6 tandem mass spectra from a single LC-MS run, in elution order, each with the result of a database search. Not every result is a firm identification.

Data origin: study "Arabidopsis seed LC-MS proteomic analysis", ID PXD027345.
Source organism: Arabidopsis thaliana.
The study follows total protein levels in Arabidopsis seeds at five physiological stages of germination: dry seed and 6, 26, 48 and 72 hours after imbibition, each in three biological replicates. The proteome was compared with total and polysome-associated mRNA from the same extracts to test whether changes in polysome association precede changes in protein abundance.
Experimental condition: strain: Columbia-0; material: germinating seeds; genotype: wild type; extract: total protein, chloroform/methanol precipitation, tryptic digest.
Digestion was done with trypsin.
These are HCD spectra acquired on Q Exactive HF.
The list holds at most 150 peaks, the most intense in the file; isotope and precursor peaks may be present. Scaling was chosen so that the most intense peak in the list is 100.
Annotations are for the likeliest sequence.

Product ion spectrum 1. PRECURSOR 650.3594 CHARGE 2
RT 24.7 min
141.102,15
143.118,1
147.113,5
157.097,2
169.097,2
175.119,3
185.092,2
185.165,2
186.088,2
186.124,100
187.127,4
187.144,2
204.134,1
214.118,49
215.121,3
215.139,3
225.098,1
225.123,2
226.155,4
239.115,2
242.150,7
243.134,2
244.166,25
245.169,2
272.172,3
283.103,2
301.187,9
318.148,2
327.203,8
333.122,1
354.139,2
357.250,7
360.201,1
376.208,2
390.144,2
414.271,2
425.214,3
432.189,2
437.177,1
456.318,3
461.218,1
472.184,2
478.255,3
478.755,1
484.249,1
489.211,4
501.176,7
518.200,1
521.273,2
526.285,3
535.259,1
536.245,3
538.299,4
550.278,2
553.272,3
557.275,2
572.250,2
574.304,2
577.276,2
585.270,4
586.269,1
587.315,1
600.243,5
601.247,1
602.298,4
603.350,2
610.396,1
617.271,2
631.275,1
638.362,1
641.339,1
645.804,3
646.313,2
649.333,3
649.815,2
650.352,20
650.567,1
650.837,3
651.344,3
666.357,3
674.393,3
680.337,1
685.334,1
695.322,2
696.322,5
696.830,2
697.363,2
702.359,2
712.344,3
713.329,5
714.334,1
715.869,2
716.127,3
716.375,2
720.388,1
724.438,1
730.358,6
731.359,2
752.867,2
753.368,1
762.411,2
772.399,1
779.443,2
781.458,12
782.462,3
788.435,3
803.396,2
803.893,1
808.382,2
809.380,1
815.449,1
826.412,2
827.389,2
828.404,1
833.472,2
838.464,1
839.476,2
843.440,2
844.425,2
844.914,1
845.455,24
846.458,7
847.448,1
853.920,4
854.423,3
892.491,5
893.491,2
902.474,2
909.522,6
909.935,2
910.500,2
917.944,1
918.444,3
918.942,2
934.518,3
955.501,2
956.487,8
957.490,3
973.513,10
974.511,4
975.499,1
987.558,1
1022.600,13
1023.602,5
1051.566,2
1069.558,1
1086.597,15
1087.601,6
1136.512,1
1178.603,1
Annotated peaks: y1 147.113; y2 244.166; y3 357.250; y4 456.318; y5 603.350; y6 674.393; y7 788.435; y8 845.455; y9 973.513; y10 1086.597; b2 214.118; b3 327.203; b7 697.363; y2-H2O 226.155; y6-CH4SO 610.396; y7-CH4SO 724.438; y8-CH4SO 781.458; y9-NH3 956.487; y10-CH4SO 1022.600; b7-NH3 680.337; a2 186.124; int. QG 186.088; int. LQ 242.150; int. AM[Oxidation]V 318.148; int. NAM[Oxidation] 333.122; int. GNAM[Oxidation] 390.144; int. NAM[Oxidation]V 432.189; a2 M+1 187.127; b2 M+1 215.121; y2 M+1 245.169; y8-CH4SO M+1 782.462; y8 M+1 846.458; y9-NH3 M+1 957.490; y9 M+1 974.511; y10-CH4SO M+1 1023.602; y10 M+1 1087.601
Shortlist:
1) [Carbamidomethyl]-GVLQGNAM[Oxidation]VLPK: 0.70
2) other: 0.30

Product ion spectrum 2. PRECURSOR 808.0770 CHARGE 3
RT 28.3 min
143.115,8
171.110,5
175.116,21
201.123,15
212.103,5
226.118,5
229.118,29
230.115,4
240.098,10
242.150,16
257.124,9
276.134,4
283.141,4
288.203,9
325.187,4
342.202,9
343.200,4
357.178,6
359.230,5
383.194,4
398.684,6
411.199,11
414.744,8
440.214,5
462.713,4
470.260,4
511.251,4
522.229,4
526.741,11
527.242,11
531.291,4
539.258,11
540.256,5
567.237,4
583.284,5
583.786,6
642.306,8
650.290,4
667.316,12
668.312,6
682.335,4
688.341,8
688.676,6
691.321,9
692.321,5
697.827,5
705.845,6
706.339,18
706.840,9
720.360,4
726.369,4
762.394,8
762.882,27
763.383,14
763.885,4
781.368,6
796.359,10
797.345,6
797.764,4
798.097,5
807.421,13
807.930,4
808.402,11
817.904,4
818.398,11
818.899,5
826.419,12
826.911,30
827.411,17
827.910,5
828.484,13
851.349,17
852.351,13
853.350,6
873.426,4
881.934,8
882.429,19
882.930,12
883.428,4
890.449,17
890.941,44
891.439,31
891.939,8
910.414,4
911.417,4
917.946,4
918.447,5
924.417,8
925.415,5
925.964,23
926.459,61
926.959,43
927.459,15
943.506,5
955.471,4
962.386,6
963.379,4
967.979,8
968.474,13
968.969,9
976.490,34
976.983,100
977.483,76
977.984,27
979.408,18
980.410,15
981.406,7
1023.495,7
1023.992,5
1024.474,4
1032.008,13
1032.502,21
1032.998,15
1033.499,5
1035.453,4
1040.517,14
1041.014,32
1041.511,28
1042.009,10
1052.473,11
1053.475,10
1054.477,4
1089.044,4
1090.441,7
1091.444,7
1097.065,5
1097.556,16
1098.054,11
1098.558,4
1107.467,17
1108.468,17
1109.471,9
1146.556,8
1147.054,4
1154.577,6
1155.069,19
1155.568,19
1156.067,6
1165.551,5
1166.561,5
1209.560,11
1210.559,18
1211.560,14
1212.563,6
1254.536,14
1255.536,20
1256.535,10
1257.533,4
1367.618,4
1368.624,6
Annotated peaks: y7 828.484; y7++ 414.744; y8 943.506; y11++ 642.306; y12++ 706.339; y13++ 762.882; y14++ 826.911; y15++ 890.941; y16++ 926.459; y17++ 976.983; y18++ 1041.014; y19++ 1097.556; y20++ 1155.069; b2 229.118; b3 342.202; b4 470.260; y9-H2O 1040.517; y12-NH3++ 697.827; y14-H2O++ 817.904; y14-NH3++ 818.398; y15-H2O++ 881.934; y15-NH3++ 882.429; y16-NH3++ 917.946; y17-H2O++ 967.979; y17-NH3++ 968.474; y18-H2O++ 1032.008; y18-NH3++ 1032.502; y20-NH3++ 1146.556; a2 201.123; int. QT-H2O 212.103; int. QT 230.115; int. LQ 242.150; int. QQ 257.124; int. LQT-H2O 325.187; int. LQT 343.200; int. DLQ 357.178; y12++ M+1 706.840; y13++ M+1 763.383; y13++ M+2 763.885; y14-NH3++ M+1 818.899; y14++ M+1 827.411; y14++ M+2 827.910; y15-NH3++ M+1 882.930; y15-NH3++ M+2 883.428; y15++ M+1 891.439; y15++ M+2 891.939; y16-NH3++ M+1 918.447; y16++ M+1 926.959; y16++ M+2 927.459; y17-NH3++ M+1 968.969; y17++ M+1 977.483; y17++ M+2 977.984; y18-NH3++ M+1 1032.998; y18-NH3++ M+2 1033.499; y18++ M+1 1041.511; y18++ M+2 1042.009; y19++ M+1 1098.054; y19++ M+2 1098.558; y20-NH3++ M+1 1147.054; y20++ M+1 1155.568; y20++ M+2 1156.067
Shortlist:
1) IDLQTAQQLQN[Ammonia-loss]QDDNRGNIVR: 0.45
2) IDLQTAQQLQNQ[Ammonia-loss]DDNRGNIVR: 0.20
3) other: 0.35

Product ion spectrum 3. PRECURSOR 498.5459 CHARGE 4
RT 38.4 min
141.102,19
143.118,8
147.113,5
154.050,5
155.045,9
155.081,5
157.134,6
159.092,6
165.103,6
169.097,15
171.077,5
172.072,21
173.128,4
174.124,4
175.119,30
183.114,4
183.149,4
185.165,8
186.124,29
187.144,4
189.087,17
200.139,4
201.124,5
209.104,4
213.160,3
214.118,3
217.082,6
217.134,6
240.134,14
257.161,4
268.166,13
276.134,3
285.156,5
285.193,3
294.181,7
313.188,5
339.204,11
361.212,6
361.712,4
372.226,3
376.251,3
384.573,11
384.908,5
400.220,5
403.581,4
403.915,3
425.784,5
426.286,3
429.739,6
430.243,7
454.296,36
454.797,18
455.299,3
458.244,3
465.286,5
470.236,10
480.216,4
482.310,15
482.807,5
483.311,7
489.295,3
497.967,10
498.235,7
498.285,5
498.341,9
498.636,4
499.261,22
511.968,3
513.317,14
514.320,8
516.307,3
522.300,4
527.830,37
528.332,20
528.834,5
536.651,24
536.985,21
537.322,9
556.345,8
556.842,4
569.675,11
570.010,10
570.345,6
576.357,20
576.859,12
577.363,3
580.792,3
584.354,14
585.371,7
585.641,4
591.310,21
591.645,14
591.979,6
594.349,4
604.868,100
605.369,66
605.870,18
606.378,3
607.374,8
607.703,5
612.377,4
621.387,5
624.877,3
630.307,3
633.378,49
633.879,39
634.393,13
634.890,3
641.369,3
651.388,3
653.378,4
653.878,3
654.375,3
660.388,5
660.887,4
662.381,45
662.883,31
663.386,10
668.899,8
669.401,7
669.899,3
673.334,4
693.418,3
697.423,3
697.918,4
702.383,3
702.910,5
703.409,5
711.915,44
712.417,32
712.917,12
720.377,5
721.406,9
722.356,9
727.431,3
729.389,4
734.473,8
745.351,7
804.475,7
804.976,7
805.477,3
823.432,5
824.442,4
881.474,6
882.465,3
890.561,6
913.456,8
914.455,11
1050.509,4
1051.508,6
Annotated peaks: y1 175.119; y4 482.310; y6++ 376.251; y7++ 425.784; y8++ 454.296; y9++ 527.830; y10++ 576.357; y10+++ 384.573; y11++ 604.868; y11+++ 403.581; y14++ 804.475; y14+++ 536.651; y15+++ 569.675; y16+++ 607.374; b2 172.072; b3 285.156; y4-NH3 465.286; y5-NH3 621.387; y6-NH3 734.473; y8-NH3 890.561; y12-NH3++ 653.378; y13-NH3++ 702.910; b2-NH3 155.045; b6-H2O 651.388; b8-NH3 823.432; a3 257.161; int. K[Carboxymethyl]VN 400.220; int. GVIR 426.286; y10+++ M+1 384.908; y11+++ M+1 403.915; y8++ M+1 454.797; y8++ M+2 455.299; y4 M+1 483.311; y9++ M+1 528.332; y9++ M+2 528.834; y14+++ M+1 536.985; y14+++ M+2 537.322; y15+++ M+1 570.010; y15+++ M+2 570.345; y10++ M+1 576.859; y10++ M+2 577.363; y11++ M+1 605.369; y11++ M+2 605.870; y16+++ M+1 607.703; y12-NH3++ M+1 653.878; y12-NH3++ M+2 654.375; y13-NH3++ M+1 703.409; y14++ M+1 804.976; y14++ M+2 805.477; b8-NH3 M+1 824.442
Shortlist:
1) GNIVK[Carboxymethyl]VNGPFGVIRPPLR: 0.70
2) other: 0.30

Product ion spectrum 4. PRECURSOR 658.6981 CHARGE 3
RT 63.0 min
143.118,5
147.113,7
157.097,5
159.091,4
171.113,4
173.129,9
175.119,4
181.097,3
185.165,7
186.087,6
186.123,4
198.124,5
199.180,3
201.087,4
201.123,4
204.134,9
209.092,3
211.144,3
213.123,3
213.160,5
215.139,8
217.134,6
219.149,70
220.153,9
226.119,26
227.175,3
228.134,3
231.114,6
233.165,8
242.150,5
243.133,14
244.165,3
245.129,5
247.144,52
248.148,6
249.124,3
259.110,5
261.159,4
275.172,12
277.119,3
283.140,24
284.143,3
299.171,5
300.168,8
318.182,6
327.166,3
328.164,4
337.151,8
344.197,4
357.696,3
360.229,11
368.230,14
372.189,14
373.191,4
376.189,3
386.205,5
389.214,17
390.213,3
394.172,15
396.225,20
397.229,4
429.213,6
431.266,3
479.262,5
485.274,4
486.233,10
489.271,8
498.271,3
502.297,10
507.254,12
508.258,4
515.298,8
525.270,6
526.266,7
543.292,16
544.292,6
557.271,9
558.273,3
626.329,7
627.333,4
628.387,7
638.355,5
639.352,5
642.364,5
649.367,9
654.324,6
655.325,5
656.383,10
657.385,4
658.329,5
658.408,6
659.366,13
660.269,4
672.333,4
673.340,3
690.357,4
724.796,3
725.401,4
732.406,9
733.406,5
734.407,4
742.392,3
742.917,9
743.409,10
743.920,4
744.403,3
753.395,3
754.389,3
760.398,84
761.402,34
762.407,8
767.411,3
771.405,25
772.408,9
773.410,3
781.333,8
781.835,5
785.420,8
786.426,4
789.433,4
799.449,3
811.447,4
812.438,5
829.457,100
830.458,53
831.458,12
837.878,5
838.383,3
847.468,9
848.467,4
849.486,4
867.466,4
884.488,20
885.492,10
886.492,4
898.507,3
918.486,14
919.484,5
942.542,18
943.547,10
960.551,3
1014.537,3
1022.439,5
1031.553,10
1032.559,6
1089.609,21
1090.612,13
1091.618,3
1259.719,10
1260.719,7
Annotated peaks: nothing assigned
Shortlist: unknown

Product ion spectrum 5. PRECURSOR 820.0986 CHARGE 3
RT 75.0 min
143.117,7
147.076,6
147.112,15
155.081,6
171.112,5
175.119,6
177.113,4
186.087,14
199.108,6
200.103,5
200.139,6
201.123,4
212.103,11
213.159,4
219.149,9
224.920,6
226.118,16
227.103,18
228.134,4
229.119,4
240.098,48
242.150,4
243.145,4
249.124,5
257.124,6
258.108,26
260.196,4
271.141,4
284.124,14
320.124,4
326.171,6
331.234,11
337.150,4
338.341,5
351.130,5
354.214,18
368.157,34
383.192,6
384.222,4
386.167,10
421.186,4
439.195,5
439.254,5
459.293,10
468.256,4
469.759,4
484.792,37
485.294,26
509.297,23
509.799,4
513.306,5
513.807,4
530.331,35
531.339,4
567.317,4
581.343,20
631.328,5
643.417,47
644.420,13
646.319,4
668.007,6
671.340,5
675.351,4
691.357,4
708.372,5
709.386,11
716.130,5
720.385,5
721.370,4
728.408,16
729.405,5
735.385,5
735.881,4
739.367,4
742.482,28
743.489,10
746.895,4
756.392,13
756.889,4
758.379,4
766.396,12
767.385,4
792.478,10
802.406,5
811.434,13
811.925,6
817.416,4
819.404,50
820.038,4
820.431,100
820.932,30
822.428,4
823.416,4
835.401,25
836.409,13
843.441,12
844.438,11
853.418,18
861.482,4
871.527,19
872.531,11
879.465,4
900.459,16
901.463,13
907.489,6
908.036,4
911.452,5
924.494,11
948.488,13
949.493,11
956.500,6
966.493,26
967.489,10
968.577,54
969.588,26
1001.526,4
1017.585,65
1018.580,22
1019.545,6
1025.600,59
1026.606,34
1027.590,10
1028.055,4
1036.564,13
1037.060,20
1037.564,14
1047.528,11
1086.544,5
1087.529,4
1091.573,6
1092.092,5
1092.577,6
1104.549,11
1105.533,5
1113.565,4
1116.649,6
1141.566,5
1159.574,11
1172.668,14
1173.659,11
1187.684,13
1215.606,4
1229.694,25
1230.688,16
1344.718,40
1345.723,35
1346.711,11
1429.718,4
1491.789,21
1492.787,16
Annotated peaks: y1 147.112; y2 260.196; y3 331.234; y4 459.293; y5 530.331; y6 643.417; y7 742.482; y8 871.527; y9 968.577; y9++ 484.792; y10 1025.600; y10++ 513.306; y11 1172.668; y12 1229.694; y13 1344.718; y14 1491.789; y19++ 1036.564; b2 258.108; b3 386.167; b6 739.367; b7 853.418; b8 966.493; b9 1113.565; y19-NH3++ 1028.055; y20-NH3++ 1092.092; b2-H2O 240.098; b3-H2O 368.157; b6-H2O 721.370; b7-H2O 835.401; b8-H2O 948.488; int. GP 155.081; int. PE-CO 199.108; int. AQ 200.103; int. NI-CO 200.139; int. EV-CO 201.123; int. VI 213.159; int. QP 226.118; int. PE 227.103; int. NI 228.134; int. EV 229.119; int. KN 243.145; int. QQ 257.124; int. AQA 271.141; int. GPE 284.124; int. FN[Deamidated]G 320.124; int. PEV 326.171; int. PQK 354.214; int. GPEV 383.192; int. IAQA 384.222; int. PEVI 439.254; int. PQKN 468.256; int. PQKNI 581.343; int. PQKNIF 728.408; y9++ M+1 485.294; y10++ M+1 513.807; y5 M+1 531.339; y6 M+1 644.420; int. PQKNIF M+1 729.405; y7 M+1 743.489; b7-H2O M+1 836.409; y8 M+1 872.531; b8-H2O M+1 949.493; b8 M+1 967.489; y9 M+1 969.588; y10 M+1 1026.606; y19++ M+1 1037.060; y19++ M+2 1037.564; y12 M+1 1230.688; y13 M+1 1345.723; y14 M+1 1492.787
Shortlist:
1) EQQPQKNIFN[Deamidated]GFGPEVIAQALK selected as M+1: 0.90
Chemical formula: C111H173N29O34
Monoisotopic mass: 2456.2700 Da
Bonds covered: 18 of 21

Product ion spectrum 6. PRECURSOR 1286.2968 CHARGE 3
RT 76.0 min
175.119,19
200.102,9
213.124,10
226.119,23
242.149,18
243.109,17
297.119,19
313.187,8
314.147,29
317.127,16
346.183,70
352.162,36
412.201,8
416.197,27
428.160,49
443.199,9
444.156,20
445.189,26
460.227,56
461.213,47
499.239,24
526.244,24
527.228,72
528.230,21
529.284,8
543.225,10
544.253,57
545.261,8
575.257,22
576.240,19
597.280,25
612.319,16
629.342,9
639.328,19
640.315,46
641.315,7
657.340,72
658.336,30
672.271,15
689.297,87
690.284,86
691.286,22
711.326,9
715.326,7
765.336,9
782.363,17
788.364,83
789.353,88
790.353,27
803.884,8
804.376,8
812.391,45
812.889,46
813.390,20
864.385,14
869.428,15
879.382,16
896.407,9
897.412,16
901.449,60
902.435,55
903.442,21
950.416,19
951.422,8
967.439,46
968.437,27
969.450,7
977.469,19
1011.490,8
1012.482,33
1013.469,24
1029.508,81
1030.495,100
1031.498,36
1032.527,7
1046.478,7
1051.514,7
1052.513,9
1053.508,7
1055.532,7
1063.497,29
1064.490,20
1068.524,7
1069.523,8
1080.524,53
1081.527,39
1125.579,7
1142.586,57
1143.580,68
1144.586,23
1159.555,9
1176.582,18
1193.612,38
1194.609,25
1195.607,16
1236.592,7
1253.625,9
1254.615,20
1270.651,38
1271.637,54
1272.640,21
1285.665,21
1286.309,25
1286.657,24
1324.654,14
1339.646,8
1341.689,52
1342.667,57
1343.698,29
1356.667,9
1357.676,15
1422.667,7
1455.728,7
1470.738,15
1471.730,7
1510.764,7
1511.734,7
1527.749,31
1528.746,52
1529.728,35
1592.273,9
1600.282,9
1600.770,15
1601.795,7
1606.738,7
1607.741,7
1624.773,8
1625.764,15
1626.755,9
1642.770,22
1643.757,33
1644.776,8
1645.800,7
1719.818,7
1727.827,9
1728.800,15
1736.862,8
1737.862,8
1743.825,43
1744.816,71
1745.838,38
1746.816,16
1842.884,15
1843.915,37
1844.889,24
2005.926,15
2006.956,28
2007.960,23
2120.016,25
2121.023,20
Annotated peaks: y1 175.119; y3 346.183; y4 460.227; y5 575.257; y6 689.297; y7 788.364; y8 901.449; y9 1029.508; y10 1142.586; y11 1270.651; y12 1341.689; y13 1470.738; y14 1527.749; y15 1642.770; y16 1743.825; y17 1842.884; y18 2005.926; y29++ 1600.282; b2 243.109; b3 314.147; b4 445.189; b5 544.253; b6 657.340; b9 1068.524; b11 1254.615; b15 1624.773; y4-NH3 443.199; y6-NH3 672.271; y9-H2O 1011.490; y9-NH3 1012.482; y10-NH3 1125.579; y11-NH3 1253.625; y12-NH3 1324.654; y15-NH3 1625.764; y21-NH3++ 1143.580; b3-NH3 297.119; b4-NH3 428.160; b5-H2O 526.244; b5-NH3 527.228; b6-H2O 639.328; b6-NH3 640.315; b9-NH3 1051.514; b11-H2O 1236.592; b13-NH3 1422.667; b15-H2O 1606.738; b16-H2O 1719.818; a6 629.342; int. AQ 200.102; int. PQ 226.119; int. QI 242.149; int. AQI 313.187; int. NAM 317.127; int. PQW 412.201; int. NAMV 416.197; b5-NH3 M+1 528.230; b5 M+1 545.261; b6-NH3 M+1 641.315; b9-NH3 M+1 1052.513; b9-NH3 M+2 1053.508; b9 M+1 1069.523; y13 M+1 1471.730; y14 M+1 1528.746; y29++ M+1 1600.770; b15-H2O M+1 1607.741; y15-NH3 M+1 1626.755; y16 M+1 1744.816
Shortlist:
1) QNAMVLPQWN[Deamidated]ANANAILYVTDGEAQIQIVNDNGNR selected as M+1: 0.60
2) QNAMVLPQWNAN[Deamidated]ANAILYVTDGEAQIQIVNDNGNR selected as M+1: 0.10
3) other: 0.30